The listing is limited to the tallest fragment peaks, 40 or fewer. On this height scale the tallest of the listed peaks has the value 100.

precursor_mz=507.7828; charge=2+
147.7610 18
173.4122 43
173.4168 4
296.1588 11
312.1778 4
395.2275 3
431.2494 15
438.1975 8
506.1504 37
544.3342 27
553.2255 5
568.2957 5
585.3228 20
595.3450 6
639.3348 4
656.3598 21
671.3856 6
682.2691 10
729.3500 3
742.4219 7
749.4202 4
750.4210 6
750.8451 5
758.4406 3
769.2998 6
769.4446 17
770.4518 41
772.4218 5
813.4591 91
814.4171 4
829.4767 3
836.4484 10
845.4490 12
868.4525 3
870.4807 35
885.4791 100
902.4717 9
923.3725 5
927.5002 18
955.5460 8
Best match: ALASAAGQTPK
Probability correct: 0.99
Competing matches: -
Modifications: none
Molecular formula: C43H75N13O15
Intensity explained: 19%
Cleavages seen: 3 of 10
Protein: Transcription factor E2F2 (E2F2, Q14209)
Species: Homo sapiens
Fragment matches:
z9: 814.4171
z10: 927.5002
c10: 885.4791

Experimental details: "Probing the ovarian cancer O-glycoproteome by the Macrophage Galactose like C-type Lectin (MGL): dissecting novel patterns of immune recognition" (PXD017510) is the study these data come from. This one is from Homo sapiens. The protease used was trypsin. The measurements used Orbitrap Fusion as the mass spectrometer and ETD for fragmentation.